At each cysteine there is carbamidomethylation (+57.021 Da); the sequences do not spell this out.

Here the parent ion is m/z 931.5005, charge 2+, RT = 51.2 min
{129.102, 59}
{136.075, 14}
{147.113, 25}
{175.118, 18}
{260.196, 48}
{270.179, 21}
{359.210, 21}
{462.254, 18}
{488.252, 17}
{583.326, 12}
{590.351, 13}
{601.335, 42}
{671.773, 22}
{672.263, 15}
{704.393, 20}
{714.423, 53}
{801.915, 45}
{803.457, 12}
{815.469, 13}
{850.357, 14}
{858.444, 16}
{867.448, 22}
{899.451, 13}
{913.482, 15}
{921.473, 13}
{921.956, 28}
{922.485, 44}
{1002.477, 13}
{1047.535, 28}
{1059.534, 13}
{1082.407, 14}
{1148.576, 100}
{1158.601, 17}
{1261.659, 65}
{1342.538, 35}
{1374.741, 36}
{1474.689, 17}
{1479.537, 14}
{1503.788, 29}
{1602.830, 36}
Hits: {"KMVELITDEVNKSDLK": "confident"}
Formula: C80H140N20O28S
Theoretical neutral mass: 1860.9867 Da
Precursor error: -0.1 ppm
Share of listed intensity explained: 67%
Cleavages seen: 12 of 15
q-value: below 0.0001
Organism: Nasonia vitripennis
Order not fixed by the main ion series: M2-V3, D8-E9, S13-D14
Marked peaks: y10 1148.58, y11 1261.66, y1-H2O 129.10, b6 714.42, y2 260.20, precursor-H2O 2+ 922.49, b5 601.34, y12 1374.74, y13 1503.79, y9 1047.54, y1 147.11, y15 2+ 867.45, b3 359.21, y6 704.39, y4 462.25, b4 488.25, b10 1158.60, b15 2+ 858.44, y5 590.35, b7 815.47, b9 1059.53, b5-H2O 583.33, y7 803.46

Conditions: The sample under study is from Nasonia vitripennis. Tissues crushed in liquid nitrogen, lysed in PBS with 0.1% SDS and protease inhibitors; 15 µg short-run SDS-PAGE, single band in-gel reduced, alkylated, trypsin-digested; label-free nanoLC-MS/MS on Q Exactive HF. The protein sample was treated with trypsin for digestion. Mass spectrometer: Q Exactive HF.